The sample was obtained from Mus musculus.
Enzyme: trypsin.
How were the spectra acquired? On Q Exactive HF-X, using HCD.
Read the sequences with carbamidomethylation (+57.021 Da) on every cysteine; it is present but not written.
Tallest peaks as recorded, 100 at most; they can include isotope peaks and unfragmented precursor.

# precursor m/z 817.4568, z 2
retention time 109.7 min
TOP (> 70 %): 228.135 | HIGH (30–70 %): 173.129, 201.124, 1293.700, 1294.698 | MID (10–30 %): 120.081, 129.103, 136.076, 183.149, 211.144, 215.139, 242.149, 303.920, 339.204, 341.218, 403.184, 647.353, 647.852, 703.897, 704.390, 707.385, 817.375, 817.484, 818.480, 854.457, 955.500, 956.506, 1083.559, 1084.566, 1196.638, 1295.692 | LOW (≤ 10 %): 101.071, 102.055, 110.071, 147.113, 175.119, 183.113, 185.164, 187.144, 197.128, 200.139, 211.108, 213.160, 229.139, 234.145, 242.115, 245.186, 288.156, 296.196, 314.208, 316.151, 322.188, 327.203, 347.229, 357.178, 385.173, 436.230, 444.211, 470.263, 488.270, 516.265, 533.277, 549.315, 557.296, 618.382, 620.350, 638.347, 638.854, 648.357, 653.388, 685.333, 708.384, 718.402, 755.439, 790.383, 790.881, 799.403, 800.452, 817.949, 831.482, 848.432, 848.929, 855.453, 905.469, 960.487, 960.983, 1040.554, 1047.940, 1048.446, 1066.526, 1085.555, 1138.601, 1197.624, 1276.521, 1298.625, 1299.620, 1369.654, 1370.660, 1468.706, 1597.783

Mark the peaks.
* 228.135 = b2
* 1293.700 = y11
* 1294.698 = y11 isotope
* 1083.559 = y9
* 955.500 = y8
* 183.149 = int(LP-CO)
* 341.218 = b3
* 647.353 = y11++
* 854.457 = y7
* 211.144 = int(LP)
* 647.852 = y11++ isotope
* 1084.566 = y9 isotope
* 707.385 = y6
* 339.204 = int(PIQ)
* 956.506 = y8 isotope
* 703.897 = y12++
* 120.081 = Imm-F
* 1196.638 = y10
* 1295.692 = y11 2nd isotope
* 242.149 = int(IQ)
* 211.108 = b2-NH3
* 175.119 = y1
* 101.071 = Imm-Q
* 638.854 = y11-H2O++ isotope
* 200.139 = a2
* 229.139 = b2 isotope
* 322.188 = y2
* 648.357 = y11++ 2nd isotope
* 436.230 = y3
* 1066.526 = y9-NH3
* 620.350 = y5
* 533.277 = y9-H2O++
* 638.347 = y11-H2O++
* 549.315 = y4
* 708.384 = y6 isotope

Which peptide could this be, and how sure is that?
INLPIQTFSALNFR - 0.99
Probably mixed in: SLSDIQIVQVACGYYHSLALSK, charge 3, m/z 818.09; its peaks: y1 147.113, b2 201.124, y2 234.145, b3 288.156, y3 347.229, b4 403.184, b5 516.265, y6 618.382, y7 755.439, y11 1298.625, y12 1369.654